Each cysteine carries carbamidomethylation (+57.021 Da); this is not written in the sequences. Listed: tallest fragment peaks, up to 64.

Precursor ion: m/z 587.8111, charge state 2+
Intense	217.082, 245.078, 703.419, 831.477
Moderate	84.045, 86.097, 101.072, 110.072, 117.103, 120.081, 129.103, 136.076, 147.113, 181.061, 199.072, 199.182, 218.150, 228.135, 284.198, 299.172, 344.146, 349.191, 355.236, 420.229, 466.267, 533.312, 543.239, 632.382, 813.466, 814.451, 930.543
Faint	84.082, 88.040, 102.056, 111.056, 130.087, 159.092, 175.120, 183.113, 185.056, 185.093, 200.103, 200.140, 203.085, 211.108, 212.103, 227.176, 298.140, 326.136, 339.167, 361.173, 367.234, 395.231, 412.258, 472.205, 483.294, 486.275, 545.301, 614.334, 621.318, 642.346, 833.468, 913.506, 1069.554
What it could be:
* DEVQAVIAMAK (confidence 99%)
Modified residues: none | Chemical formula: C50H87N13O17S | Precursor mass error: +1.1 ppm | Precursor neutral mass: 1173.608 Da | Residues the ladder does not order: D1-E2
Fragment annotation:
- 147.113: y1
- 218.150: y2
- 349.191: y3
- 420.229: y4
- 533.312: y5
- 632.382: y6
- 703.419: y7
- 831.477: y8
- 930.543: y9
- 245.078: b2
- 344.146: b3
- 472.205: b4
- 543.239: b5
- 129.103: y1-H2O
- 130.087: y1-NH3
- 200.140: y2-H2O
- 814.451: y8-NH3
- 326.136: b3-H2O
- 88.040: a1
- 217.082: a2
- 200.103: internal QA
- 203.085: internal AM
- 228.135: internal VQ
- 284.198: internal AVI
- 299.172: internal VQA
- 355.236: internal AVIA
- 412.258: internal QAVI
- 84.045: imm E-H2O
- 84.082: imm K-NH3
- 86.097: imm L/I
- 101.072: imm Q
- 102.056: imm E

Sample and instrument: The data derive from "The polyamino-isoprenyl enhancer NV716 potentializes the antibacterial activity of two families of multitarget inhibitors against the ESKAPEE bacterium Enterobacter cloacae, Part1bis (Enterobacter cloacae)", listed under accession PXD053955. Sample species: Enterobacter cloacae. Protease used: trypsin. Instrument | Q Exactive Plus. Charge deconvolution was applied to those fragments whose charge was readable.